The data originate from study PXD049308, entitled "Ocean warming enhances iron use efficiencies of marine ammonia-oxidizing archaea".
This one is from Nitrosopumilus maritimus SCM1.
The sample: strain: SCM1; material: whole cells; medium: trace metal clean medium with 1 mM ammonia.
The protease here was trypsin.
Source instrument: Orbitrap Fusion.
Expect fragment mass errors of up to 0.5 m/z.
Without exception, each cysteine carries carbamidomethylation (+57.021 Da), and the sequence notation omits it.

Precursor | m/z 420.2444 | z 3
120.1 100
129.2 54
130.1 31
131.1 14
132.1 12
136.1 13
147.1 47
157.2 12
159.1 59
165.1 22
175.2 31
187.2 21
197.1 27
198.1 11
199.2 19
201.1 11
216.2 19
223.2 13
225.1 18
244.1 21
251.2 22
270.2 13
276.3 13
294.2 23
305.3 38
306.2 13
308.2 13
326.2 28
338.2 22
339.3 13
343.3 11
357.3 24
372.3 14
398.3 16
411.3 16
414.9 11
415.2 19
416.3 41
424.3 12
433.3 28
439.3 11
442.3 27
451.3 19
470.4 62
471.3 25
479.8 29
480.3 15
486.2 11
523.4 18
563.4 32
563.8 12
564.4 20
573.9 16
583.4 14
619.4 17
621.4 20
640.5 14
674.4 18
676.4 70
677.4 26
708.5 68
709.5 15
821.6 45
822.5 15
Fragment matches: 147.1 [y1]; 305.3 [y3]; 433.3 [y4]; 619.4 [y5]; 676.4 [y6]; 357.3 [b3]; 470.4 [b4]; 583.4 [b5]; 640.5 [b6]; 129.2 [y1-H2O]; 201.1 [y2-NH3]; 415.2 [y4-H2O]; 416.3 [y4-NH3]; 442.3 [a4]; 159.1 [Imm-W]; 471.3 [b4 13C]; 677.4 [y6 13C]
Possible sequences:
1. KVEILGWQSAK 99%
Modified residues: none
Elemental formula: C58H95N15O16
Calculated mass: 1257.7081 Da
Precursor mass error: +2.6 ppm
Bonds covered: 7 of 10
Protein: Inorganic pyrophosphatase (ppa, A9A5R6)
Protein positions: 149-159
Protein's organism: Nitrosopumilus maritimus
Observed mass: 1257.711 Da
Order taken from the database: K1-E3, S9-A10